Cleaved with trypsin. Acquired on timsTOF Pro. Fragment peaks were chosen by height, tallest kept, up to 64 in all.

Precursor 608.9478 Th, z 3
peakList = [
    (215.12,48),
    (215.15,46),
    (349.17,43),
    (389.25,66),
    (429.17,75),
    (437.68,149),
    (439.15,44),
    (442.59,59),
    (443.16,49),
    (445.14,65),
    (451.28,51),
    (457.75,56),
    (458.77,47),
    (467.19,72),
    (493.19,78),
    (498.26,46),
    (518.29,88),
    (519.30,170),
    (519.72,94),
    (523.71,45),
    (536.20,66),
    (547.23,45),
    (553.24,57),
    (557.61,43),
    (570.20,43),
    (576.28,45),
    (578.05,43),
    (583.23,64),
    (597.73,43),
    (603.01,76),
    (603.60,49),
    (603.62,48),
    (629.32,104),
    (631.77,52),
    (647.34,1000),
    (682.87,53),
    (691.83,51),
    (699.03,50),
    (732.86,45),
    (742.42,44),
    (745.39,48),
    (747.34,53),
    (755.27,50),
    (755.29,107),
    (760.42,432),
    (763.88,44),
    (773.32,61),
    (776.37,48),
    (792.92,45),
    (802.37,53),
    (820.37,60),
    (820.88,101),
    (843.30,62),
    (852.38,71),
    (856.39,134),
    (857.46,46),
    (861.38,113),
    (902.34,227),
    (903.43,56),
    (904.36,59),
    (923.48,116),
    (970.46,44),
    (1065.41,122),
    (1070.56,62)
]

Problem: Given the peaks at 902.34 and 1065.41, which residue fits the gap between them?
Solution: That is a gap of 163.07, so it matches tyrosine (Y) (residue mass 163.06).

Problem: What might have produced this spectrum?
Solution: NAEEHC[Propionamide]FYIEETLR - 0.99

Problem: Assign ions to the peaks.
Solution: 647.34 y_5 | 760.42 y_6 | 902.34 b_7 | 1065.41 b_8 | 923.48 y_7 | 629.32 y_5-H2O | 820.88 y_12++ isotope | 518.29 y_4 | 467.19 int. AEEH | 389.25 y_3 | 1070.56 y_8 | 820.37 y_12++ | 747.34 y_11-NH3++ | 755.27 b_6 | 443.16 b_7-NH3++ | 742.42 y_6-H2O | 570.20 int. EEHC[Propionamide]

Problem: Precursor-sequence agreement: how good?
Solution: Compared with the calculated m/z (608.9456), the error amounts to +3.7 ppm.

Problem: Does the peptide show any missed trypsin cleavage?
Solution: It has none.

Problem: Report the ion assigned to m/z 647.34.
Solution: m/z 647.34: y_5, the last 5 residues (EETLR), charge 1+.